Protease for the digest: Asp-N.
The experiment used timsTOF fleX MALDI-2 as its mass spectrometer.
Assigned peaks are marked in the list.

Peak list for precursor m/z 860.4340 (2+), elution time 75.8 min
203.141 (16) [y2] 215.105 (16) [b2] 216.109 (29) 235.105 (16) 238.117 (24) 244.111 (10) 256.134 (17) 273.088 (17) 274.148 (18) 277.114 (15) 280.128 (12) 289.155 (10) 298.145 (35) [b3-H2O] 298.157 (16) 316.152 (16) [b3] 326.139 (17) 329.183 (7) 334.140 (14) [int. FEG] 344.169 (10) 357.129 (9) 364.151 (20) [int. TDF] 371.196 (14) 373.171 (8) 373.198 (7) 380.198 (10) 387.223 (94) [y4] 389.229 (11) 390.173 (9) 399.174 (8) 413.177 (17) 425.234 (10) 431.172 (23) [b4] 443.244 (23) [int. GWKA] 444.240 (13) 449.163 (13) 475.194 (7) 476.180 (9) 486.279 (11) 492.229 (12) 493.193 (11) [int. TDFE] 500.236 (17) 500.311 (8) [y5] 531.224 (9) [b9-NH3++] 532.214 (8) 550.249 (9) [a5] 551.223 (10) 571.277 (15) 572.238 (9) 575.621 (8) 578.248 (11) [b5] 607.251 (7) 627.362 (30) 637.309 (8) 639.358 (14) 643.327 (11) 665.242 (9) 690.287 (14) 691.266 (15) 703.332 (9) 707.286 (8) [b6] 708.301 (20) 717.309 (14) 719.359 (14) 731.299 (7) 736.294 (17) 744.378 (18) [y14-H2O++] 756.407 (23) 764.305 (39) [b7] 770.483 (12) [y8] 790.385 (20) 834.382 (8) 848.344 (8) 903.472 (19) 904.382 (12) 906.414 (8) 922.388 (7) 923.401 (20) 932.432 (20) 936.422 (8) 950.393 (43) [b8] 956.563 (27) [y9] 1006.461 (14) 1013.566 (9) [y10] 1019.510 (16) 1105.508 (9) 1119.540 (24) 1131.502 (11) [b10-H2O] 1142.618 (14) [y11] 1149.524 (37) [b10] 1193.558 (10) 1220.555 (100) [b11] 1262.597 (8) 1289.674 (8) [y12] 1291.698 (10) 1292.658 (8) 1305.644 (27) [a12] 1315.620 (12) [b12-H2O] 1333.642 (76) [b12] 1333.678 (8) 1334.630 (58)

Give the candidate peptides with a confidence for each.
DVTDFEGWKAAIPSAL
Match probability: 0.99

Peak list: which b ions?
b2, b3, b4, b5, b6, b7, b8, b10, b11 and b12.

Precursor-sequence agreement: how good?
Calculated m/z 860.4331 implies an error of +1.1 ppm.